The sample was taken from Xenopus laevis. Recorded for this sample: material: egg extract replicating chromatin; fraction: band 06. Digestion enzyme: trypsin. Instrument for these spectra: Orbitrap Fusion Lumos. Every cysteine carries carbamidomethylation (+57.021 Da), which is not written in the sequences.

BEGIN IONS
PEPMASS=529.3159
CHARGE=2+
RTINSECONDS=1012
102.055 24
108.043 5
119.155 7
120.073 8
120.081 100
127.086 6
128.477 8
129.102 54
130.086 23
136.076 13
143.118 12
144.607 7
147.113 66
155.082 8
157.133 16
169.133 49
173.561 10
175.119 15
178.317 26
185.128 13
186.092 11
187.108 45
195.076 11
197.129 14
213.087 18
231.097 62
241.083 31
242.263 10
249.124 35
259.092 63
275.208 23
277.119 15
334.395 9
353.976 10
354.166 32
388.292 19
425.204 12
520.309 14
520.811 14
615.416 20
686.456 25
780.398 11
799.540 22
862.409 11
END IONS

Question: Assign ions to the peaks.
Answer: {"102.055": "a1", "129.102": "y1-H2O", "130.086": "y1-NH3", "147.113": "y1", "157.133": "internal LA-CO", "185.128": "internal LA", "231.097": "a2", "241.083": "b2-H2O", "259.092": "b2", "275.208": "y2", "354.166": "b3-H2O", "388.292": "y3", "425.204": "b4-H2O", "520.309": "parent-H2O++", "520.811": "parent-H2O++ isotope", "615.416": "y5", "686.456": "y6", "799.540": "y7"}

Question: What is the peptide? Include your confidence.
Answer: EELAQVLKK
Confidence: secure, 99%
Other candidates: none

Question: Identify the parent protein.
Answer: DNA replication licensing factor mcm4-A (mcm4-a, Q5XK83), residues 794 to 802; number of other genes with the same peptide: 2.

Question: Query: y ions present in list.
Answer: y1, y2, y3, y5, y6 and y7.

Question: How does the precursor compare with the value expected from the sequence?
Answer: Calculated m/z 529.3162 implies an error of -0.6 ppm.